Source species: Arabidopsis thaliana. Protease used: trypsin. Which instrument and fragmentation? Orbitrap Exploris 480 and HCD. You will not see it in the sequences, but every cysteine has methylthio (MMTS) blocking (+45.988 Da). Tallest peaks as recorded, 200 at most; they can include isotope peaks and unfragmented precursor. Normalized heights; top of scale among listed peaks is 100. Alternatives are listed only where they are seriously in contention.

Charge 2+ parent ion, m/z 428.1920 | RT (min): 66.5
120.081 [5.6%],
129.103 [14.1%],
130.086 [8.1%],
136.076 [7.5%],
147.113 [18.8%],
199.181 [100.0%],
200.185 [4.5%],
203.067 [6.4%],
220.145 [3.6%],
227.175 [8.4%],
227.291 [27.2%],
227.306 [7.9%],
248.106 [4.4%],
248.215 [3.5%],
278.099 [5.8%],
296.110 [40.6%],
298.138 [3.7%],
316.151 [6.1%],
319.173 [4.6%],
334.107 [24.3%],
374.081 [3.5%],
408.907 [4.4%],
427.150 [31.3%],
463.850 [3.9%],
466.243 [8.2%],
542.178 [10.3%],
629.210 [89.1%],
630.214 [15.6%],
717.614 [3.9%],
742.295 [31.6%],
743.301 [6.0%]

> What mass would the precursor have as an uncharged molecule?
That works out to 854.369 Da: (m/z − 1.00728) × 2.

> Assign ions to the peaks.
{"147.113": "y(1)", "296.110": "y(2)", "542.178": "y(4)", "629.210": "y(5)", "742.295": "y(6)", "227.175": "b(2)", "129.103": "y(1)-H2O", "130.086": "y(1)-NH3", "278.099": "y(2)-H2O", "199.181": "a(2)", "203.067": "int SD", "298.138": "int ISD-H2O", "316.151": "int ISD", "334.107": "int SDM", "200.185": "a(2) M+1", "630.214": "y(5) M+1", "743.301": "y(6) M+1"}

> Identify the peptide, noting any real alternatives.
LISDMCK
Conf.: high, 99%